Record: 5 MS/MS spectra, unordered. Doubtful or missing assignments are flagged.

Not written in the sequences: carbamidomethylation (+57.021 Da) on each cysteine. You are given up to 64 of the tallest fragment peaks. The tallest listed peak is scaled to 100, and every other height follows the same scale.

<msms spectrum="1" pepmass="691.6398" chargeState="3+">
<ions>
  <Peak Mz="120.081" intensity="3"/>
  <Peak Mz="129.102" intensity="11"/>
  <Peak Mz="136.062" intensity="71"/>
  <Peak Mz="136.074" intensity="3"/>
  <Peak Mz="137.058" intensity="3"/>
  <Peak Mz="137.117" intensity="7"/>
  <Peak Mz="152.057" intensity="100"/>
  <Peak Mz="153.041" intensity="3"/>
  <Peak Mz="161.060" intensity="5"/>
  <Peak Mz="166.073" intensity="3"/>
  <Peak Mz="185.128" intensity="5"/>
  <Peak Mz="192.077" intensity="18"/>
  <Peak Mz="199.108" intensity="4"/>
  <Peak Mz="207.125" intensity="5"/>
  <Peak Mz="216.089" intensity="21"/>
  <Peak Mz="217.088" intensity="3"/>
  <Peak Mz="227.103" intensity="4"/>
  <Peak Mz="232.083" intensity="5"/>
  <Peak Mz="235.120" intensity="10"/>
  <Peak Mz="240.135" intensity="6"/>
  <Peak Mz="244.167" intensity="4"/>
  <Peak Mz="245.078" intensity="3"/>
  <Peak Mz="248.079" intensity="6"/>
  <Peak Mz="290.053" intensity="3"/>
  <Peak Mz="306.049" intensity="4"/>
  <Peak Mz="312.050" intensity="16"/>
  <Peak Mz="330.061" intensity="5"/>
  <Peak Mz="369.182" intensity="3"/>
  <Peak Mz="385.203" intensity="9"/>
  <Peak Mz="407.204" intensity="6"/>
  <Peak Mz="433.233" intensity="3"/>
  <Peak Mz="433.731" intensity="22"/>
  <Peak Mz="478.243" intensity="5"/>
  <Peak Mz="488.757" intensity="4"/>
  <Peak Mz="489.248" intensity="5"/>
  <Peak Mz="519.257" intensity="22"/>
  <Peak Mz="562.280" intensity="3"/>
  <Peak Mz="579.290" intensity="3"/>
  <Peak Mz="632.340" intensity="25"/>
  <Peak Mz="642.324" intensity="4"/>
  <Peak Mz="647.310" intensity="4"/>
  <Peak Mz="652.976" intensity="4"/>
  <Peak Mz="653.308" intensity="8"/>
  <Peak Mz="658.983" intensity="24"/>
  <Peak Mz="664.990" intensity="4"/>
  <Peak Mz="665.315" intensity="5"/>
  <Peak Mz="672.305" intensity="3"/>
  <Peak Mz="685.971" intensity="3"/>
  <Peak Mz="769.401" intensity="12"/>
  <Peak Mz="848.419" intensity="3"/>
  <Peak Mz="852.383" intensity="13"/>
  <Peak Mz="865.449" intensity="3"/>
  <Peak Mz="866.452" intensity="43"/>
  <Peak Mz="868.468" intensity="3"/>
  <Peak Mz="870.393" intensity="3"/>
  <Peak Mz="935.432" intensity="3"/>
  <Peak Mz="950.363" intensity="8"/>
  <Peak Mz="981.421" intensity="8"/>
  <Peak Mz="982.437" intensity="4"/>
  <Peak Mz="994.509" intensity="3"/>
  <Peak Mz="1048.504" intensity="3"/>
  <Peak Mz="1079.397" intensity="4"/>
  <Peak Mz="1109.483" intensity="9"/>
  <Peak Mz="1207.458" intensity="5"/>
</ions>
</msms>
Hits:
1) GR(+10)NS(ph)ATSADEQPHIGNYR(+10) (confidence 80%)
2) GR(+10)NSATS(ph)ADEQPHIGNYR(+10) (confidence 10%)
3) GR(+10)NSAT(ph)SADEQPHIGNYR(+10) (confidence 5%)
The fragments leave the site open.
Organism: Homo sapiens
Matched peaks, assuming the first: [(136.074, "immonium Y"), (185.128, "y1"), (369.182, "b8-H3PO4(2+)"), (385.203, "y6(2+)"), (407.204, "b4-H3PO4"), (433.731, "y7(2+)"), (478.243, "b5-H3PO4"), (489.248, "y8-NH3(2+)"), (519.257, "y4"), (562.280, "y9(2+)"), (579.290, "b6-H3PO4"), (632.340, "y5"), (658.983, "parent-H3PO4(3+)"), (672.305, "b13-H3PO4(2+)"), (685.971, "parent-NH3(3+)"), (769.401, "y6"), (852.383, "b9-H3PO4"), (866.452, "y7"), (950.363, "b9"), (981.421, "b10-H3PO4"), (982.437, "b10-H3PO4 13C"), (994.509, "y8"), (1079.397, "b10"), (1109.483, "b11-H3PO4"), (1207.458, "b11")]

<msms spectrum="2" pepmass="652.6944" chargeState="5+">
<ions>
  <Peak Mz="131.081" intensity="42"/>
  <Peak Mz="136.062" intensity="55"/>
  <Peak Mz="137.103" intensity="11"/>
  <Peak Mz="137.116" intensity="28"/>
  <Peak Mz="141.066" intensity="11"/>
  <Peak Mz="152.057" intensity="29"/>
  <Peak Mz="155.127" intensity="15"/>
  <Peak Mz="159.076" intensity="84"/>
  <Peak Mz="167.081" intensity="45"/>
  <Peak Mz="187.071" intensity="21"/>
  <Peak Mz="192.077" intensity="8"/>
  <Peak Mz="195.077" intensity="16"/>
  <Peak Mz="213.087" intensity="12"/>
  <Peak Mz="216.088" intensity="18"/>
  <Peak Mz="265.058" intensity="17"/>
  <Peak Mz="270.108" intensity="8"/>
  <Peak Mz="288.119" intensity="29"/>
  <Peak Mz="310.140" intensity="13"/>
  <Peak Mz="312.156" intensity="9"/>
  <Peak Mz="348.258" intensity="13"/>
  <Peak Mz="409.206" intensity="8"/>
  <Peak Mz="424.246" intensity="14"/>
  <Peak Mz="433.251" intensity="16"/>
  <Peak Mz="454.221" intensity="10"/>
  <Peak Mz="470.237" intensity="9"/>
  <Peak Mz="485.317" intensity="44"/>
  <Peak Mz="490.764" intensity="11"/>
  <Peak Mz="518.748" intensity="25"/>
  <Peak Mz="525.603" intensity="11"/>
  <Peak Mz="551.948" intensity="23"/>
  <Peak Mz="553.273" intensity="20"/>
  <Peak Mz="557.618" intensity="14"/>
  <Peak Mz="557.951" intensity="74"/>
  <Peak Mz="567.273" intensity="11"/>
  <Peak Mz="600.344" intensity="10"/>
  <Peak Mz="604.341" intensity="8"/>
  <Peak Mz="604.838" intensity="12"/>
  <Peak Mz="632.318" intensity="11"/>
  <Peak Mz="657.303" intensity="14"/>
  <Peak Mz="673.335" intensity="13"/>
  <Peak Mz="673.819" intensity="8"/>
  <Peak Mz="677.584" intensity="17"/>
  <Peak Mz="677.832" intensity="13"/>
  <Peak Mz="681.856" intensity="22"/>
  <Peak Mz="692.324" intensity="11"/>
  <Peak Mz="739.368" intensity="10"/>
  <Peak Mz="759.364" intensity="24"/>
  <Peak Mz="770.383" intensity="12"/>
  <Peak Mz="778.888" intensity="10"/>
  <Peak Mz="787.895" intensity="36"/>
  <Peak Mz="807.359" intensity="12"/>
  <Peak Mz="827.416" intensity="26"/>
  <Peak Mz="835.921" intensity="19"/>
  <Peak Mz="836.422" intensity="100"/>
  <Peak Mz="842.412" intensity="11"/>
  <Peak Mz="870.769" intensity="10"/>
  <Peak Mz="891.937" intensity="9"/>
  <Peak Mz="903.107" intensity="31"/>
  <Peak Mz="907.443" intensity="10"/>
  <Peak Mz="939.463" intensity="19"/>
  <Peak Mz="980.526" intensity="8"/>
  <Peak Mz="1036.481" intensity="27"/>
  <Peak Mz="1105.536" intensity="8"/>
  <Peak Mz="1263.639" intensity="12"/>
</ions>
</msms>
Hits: no peptide assigned

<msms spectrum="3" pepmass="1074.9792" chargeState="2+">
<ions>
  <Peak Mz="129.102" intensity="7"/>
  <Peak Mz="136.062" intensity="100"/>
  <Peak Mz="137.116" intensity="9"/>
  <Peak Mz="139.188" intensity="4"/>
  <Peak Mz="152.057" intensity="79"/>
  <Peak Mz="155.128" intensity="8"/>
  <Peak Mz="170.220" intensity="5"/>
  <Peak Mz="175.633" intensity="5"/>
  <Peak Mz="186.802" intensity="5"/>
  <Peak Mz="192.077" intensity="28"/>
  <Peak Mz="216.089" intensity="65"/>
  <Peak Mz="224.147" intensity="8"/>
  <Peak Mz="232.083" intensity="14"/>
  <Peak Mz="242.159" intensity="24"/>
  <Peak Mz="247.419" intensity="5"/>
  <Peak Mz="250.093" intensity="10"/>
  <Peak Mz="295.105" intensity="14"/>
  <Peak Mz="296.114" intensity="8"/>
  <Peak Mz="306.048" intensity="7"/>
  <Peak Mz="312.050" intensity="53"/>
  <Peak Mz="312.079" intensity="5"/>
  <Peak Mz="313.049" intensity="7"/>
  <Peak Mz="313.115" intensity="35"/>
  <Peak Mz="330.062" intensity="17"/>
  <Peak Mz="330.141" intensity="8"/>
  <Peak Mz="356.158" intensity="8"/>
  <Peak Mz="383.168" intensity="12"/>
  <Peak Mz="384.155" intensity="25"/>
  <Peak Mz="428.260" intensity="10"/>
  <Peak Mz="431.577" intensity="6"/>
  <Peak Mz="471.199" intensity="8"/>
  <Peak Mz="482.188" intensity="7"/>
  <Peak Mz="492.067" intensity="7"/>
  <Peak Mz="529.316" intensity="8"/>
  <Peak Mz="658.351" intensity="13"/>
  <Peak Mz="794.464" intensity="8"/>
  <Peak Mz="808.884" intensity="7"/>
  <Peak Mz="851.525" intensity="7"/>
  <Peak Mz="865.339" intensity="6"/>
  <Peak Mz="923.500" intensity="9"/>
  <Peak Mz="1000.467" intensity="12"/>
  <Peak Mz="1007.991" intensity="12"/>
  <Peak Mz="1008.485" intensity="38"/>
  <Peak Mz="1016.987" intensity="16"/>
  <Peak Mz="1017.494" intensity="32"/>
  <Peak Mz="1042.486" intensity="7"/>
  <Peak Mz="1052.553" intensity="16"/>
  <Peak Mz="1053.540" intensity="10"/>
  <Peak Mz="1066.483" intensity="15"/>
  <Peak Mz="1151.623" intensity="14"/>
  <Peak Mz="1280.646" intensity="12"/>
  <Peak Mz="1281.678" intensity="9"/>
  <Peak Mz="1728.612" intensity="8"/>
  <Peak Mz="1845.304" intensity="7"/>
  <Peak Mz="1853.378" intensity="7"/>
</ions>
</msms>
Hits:
1) QSNASS(ph)DVEVEEK(+8)ETSVSK(+8) (confidence 80%)
2) QSNAS(ph)SDVEVEEK(+8)ETSVSK(+8) (confidence 20%)
The fragments leave the site open.
Organism: Homo sapiens
Matched peaks, assuming the first: [(137.116, "y1-H2O"), (155.128, "y1"), (224.147, "y2-H2O"), (242.159, "y2"), (313.115, "b3-NH3"), (330.141, "b3"), (383.168, "b4-H2O"), (384.155, "b4-NH3"), (428.260, "y4"), (529.316, "y5"), (658.351, "y6"), (794.464, "y7"), (923.500, "y8"), (1052.553, "y9"), (1053.540, "y9 13C"), (1066.483, "parent-NH3(2+)"), (1151.623, "y10"), (1280.646, "y11")]

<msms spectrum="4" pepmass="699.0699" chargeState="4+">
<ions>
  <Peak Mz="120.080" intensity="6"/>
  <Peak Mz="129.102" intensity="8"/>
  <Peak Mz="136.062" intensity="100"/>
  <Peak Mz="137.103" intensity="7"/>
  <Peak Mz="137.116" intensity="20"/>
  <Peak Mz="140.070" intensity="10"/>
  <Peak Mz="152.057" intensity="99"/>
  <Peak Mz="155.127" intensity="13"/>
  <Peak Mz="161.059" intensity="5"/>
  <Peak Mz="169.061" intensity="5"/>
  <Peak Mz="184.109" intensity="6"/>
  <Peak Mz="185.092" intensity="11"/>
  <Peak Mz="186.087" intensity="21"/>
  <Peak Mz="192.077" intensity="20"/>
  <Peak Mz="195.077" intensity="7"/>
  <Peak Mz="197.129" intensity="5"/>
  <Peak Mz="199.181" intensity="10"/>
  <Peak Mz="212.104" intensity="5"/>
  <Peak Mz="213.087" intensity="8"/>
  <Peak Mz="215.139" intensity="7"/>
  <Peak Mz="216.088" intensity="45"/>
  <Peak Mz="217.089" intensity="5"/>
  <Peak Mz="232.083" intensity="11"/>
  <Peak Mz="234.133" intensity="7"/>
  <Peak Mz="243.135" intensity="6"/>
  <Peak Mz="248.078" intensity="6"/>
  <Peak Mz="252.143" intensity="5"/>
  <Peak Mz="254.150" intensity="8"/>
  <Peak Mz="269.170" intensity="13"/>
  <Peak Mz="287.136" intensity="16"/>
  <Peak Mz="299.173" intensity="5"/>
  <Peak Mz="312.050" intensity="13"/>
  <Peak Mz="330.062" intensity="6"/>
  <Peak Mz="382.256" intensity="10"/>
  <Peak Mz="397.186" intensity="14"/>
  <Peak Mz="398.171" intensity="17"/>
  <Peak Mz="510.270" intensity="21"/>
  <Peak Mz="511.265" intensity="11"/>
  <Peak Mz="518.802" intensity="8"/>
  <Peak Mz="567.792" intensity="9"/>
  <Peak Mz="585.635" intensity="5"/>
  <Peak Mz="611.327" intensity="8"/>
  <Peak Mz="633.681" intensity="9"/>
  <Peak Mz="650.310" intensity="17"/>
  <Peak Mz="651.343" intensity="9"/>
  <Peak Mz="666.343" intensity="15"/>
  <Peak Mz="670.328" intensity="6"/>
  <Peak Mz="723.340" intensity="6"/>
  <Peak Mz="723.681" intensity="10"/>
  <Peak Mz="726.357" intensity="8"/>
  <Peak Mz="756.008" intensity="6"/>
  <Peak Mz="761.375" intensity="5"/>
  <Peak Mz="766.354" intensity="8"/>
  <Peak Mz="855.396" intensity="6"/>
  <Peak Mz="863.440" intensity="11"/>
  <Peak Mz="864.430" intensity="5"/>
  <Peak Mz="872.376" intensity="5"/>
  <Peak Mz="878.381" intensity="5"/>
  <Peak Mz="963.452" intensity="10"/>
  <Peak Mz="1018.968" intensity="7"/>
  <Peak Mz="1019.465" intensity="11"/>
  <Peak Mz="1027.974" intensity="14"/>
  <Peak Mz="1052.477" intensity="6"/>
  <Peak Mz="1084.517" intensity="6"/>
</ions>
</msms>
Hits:
1) QTGQIIEDDQEK(+8)HLS(ph)QEDNDLNK(+8) (confidence 99%)
Molecular formula: C98[13C]12H178N29[15N]4O49P
Mass error: +1.2 ppm
Intensity explained: 27%
Organism: Homo sapiens
Matched peaks: [(137.116, "y1-H2O"), (155.127, "y1"), (212.104, "b2-H2O"), (213.087, "b2-NH3"), (252.143, "y2-NH3"), (269.170, "y2"), (287.136, "b3"), (299.173, "int. GQI"), (382.256, "y3"), (397.186, "b4-H2O"), (398.171, "b4-NH3"), (510.270, "b5-H2O"), (511.265, "b5-H2O 13C"), (611.327, "y5"), (726.357, "y6"), (756.008, "y18(3+)"), (855.396, "y7"), (963.452, "y16-H3PO4(2+)"), (1027.974, "y17-H3PO4(2+)"), (1052.477, "y9-H3PO4"), (1084.517, "y18-H3PO4(2+)")]

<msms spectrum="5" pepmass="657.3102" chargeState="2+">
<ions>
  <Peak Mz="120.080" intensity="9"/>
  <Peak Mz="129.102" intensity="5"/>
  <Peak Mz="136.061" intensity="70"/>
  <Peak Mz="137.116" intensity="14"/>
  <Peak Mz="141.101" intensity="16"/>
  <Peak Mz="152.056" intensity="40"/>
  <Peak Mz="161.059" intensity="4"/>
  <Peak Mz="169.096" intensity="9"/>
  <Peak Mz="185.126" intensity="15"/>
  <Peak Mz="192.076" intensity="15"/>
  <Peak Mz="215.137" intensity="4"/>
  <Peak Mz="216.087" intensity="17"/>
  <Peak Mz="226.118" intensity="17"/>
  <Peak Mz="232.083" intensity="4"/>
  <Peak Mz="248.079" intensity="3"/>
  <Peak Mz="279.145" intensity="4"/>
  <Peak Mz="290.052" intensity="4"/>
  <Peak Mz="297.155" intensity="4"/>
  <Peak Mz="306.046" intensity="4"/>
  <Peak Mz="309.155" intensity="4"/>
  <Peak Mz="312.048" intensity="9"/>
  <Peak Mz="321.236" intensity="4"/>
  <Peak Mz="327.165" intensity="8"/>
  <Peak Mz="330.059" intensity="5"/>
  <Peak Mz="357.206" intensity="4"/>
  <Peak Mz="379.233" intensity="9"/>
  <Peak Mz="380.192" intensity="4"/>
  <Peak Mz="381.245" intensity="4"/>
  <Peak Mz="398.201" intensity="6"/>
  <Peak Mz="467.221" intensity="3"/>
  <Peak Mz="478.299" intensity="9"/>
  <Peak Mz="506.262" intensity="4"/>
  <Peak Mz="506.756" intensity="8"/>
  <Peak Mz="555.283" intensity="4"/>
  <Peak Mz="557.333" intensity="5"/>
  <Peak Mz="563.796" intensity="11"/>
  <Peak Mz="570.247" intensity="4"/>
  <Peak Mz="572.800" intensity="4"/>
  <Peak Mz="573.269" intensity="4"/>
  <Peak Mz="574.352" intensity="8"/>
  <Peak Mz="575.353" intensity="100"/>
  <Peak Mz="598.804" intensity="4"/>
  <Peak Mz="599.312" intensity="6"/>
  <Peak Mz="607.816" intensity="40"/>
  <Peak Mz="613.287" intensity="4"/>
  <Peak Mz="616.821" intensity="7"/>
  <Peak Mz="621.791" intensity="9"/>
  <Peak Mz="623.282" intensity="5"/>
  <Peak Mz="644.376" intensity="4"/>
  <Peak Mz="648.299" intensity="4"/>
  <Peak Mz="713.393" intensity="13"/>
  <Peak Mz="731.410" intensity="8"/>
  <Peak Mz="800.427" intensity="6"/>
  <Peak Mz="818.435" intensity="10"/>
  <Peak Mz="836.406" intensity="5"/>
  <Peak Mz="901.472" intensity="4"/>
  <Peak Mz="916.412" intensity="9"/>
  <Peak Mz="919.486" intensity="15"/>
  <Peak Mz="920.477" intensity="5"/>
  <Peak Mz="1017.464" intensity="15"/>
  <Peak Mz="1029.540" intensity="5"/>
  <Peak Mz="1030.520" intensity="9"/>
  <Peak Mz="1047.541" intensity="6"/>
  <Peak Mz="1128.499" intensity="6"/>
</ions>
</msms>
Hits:
1) APQTSSS(ph)PPPVR(+10) (confidence 75%)
2) APQTSS(ph)SPPPVR(+10) (confidence 15%)
3) APQTS(ph)SSPPPVR(+10) (confidence 10%)
The fragments leave the site open.
Organism: Homo sapiens
Matched peaks, assuming the first: [(141.101, "a2"), (169.096, "b2"), (185.126, "y1"), (226.118, "int. PQ"), (279.145, "b3-H2O"), (297.155, "b3"), (309.155, "int. PQT-H2O"), (327.165, "int. PQT"), (380.192, "b4-H2O"), (381.245, "y3"), (398.201, "b4"), (467.221, "b5-H2O"), (478.299, "y4"), (572.800, "y11-H3PO4(2+)"), (573.269, "y10(2+)"), (575.353, "y5"), (613.287, "y11-NH3(2+)"), (621.791, "y11(2+)"), (644.376, "y6-H3PO4"), (648.299, "parent-H2O(2+)"), (731.410, "y7-H3PO4"), (818.435, "y8-H3PO4"), (916.412, "y8"), (919.486, "y9-H3PO4"), (920.477, "y9-H3PO4 13C"), (1017.464, "y9"), (1047.541, "y10-H3PO4"), (1128.499, "y10-NH3")]

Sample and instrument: In terms of species, the sample is from Homo sapiens. The data come from Orbitrap Fusion.